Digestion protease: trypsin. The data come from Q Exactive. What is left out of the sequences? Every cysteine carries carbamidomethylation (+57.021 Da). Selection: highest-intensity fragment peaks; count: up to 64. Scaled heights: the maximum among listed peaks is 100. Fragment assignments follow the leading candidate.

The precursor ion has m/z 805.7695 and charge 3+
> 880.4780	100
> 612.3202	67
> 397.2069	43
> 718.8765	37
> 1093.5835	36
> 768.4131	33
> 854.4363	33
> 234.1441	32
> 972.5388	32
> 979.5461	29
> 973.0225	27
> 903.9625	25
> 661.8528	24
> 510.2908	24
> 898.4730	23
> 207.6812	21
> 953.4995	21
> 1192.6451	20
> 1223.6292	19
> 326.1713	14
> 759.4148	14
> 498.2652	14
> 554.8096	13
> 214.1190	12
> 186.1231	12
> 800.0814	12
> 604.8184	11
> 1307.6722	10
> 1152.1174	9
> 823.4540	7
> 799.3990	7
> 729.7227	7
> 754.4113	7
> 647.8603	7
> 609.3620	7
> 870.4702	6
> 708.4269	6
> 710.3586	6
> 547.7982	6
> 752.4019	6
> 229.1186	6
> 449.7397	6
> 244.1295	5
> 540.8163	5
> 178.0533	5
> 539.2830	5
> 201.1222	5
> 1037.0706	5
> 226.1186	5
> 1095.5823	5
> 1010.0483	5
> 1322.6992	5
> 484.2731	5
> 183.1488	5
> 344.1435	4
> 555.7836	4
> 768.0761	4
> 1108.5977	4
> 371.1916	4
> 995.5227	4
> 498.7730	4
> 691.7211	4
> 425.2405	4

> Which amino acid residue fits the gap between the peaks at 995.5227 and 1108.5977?
The gap comes to 113.0750. The residue that fits is leucine or isoleucine (L/I), residue mass 113.0841.

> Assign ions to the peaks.
y8 880.48 | b11 2+ 612.32 | y3 397.21 | b13 2+ 718.88 | y10 1093.58 | b14 2+ 768.41 | b16 2+ 854.44 | y2 234.14 | y18 2+ 972.54 | y9 979.55 | b17 2+ 903.96 | b12 2+ 661.85 | y4 510.29 | b8 898.47 | b18 2+ 953.50 | y11 1192.65 | b11 1223.63 | internal-PLD 326.17 | y14 2+ 759.41 | b9 2+ 498.27 | b10 2+ 554.81 | internal-VN 214.12 | internal-KG 186.12 | parent-NH3 3+ 800.08 | y12 1307.67 | y7 823.45 | b7 799.40 | y5 609.36 | y6 708.43 | b13-NH3 2+ 710.36 | b2 229.12 | b8 2+ 449.74 | internal-DK 244.13 | internal-PLDVN 539.28 | a2 201.12 | b19 2+ 1010.05 | b12 1322.70 | b3 344.14 | b10 1108.60 | internal-VGDV 371.19 | b9 995.52 | internal-VPLD 425.24

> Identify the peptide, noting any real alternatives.
1) IDDKGNRVPLDVNVGDVVIYSK, 0.99

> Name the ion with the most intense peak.
That's y8 at m/z 880.4780, in other words the last 8 residues (GDVVIYSK), charge 1+.

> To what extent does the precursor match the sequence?
Using the theoretical m/z of 805.7675, one obtains an error of +2.5 ppm.

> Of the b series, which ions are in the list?
b2, b3, b7, b8, b9, b10, b11, b12, b13, b14, b16, b17, b18 and b19.

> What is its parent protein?
Co-chaperonin GroES (groES, A0A9R0U660), residues 50 to 71.